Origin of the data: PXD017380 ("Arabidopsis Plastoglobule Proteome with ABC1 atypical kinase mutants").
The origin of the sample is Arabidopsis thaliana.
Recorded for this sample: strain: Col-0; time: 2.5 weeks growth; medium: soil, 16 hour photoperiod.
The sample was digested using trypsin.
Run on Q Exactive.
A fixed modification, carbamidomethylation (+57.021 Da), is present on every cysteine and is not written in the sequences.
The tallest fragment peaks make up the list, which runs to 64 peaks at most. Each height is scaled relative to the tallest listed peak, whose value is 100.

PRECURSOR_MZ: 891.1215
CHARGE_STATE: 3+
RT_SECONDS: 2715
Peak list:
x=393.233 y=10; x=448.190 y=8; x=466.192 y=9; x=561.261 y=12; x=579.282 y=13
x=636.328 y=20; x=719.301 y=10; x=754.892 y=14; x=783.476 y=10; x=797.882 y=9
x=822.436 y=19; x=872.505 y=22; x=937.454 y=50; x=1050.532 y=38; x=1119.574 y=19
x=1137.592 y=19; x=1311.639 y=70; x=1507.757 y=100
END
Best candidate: SSYGAISNTGIIPVSSSLDSVGWFAR
Assignment confidence: probable
Close rivals: -
PTMs: none | Intensity explained: 79% | Observed mass: 2670.343 Da | Order taken from the database: S1-A5, S7-I12, P13-V14, S20-V21, G22-R26
Labelled peaks: 636.33 -> y5 | 822.44 -> y7 +SV | 937.45 -> y8 +D | 1050.53 -> y9 +L | 1311.64 -> y12 +SSS | 1507.76 -> y14 +PV | 466.19 -> b5 | 579.28 -> b6 +I | 1119.57 -> y10-18 | 448.19 -> b5-18 | 561.26 -> b6-18